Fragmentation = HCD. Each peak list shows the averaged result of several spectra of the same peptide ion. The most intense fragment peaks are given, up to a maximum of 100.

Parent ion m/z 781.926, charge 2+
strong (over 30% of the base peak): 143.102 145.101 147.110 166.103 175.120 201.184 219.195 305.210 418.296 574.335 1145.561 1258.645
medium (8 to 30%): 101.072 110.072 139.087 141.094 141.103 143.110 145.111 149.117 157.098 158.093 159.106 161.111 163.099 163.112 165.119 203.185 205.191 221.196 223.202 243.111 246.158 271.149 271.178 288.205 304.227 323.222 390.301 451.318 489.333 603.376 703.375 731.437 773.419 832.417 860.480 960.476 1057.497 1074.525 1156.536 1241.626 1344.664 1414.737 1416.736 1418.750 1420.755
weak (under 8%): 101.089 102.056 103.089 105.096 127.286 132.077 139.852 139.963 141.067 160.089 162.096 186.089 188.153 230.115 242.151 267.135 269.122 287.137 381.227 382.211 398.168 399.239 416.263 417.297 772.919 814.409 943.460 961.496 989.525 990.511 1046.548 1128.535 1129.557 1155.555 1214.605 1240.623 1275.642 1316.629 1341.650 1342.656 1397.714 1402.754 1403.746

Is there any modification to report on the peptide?
Yes. On the peptide: an iTRAQ 8-plex tag on the N-terminus.

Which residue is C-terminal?
R, arginine.

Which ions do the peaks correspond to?
- 175.120: y1
- 288.205: y2
- 416.263: y3
- 574.335: y5
- 703.375: y6
- 832.417: y7
- 960.476: y8
- 1074.525: y9
- 1145.561: y10
- 418.296: b1
- 489.333: b2
- 603.376: b3
- 731.437: b4
- 860.480: b5
- 989.525: b6
- 1046.548: b7
- 1275.642: b9
- 158.093: y1-17
- 271.178: y2-17
- 399.239: y3-17
- 814.409: y7-18
- 943.460: y8-17
- 1057.497: y9-17
- 1128.535: y10-17
- 1258.645: b9-17
- 390.301: a1
- 772.919: parent-18^2
- 773.419: parent-17^2
- 186.089: int. AN
- 230.115: int. TQ
- 242.151: int. QI
- 243.111: int. NQ
- 269.122: int. GTQ-18
- 287.137: int. GTQ
- 101.072: imm(Q)
- 102.056: imm(E)
- 305.210: tag ion
- 1129.557: y10-17 iso1

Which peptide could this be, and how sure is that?
#1 (+304.21)-LANQEEGTQIR 99%

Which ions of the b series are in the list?
b1, b2, b3, b4, b5, b6, b7 and b9.

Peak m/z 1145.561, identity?
m/z 1145.561 represents y10, namely the last 10 residues (ANQEEGTQIR), charge 1+.

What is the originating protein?
Fe/S biogenesis protein NfuA (nfuA, P63020), residues 16 to 26.

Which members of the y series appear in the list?
y1, y2, y3, y5, y6, y7, y8, y9 and y10.